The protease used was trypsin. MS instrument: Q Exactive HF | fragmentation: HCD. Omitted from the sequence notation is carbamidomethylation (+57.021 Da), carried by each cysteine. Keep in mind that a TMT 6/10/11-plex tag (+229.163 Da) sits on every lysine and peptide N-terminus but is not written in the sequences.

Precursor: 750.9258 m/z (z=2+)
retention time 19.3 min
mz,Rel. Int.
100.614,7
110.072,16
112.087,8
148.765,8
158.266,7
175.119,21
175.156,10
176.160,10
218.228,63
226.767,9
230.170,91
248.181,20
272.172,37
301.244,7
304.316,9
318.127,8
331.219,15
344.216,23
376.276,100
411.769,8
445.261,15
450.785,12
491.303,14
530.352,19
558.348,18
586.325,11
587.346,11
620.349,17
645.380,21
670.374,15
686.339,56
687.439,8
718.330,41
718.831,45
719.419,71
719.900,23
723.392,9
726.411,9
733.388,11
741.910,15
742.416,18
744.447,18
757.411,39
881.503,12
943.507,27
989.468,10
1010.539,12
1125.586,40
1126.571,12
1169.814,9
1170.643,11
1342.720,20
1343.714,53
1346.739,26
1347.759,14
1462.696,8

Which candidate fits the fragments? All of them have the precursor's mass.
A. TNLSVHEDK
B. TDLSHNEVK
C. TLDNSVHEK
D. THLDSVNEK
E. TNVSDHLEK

(A)

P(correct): 99%
Peak annotations: imm. H 110.072 | intact tag 230.170 | b1 331.219 | y1 376.276 | b2 445.261 | y2 491.303 | a3 530.352 | b3 558.348 | y3 620.349 | b4 645.380 | precursor-H2O++ 741.910 | precursor-NH3++ 742.416 | b5 744.447 | y4 757.411 | b6 881.503 | y6 943.507 | b7 1010.539 | b8 1125.586 | y8 1170.643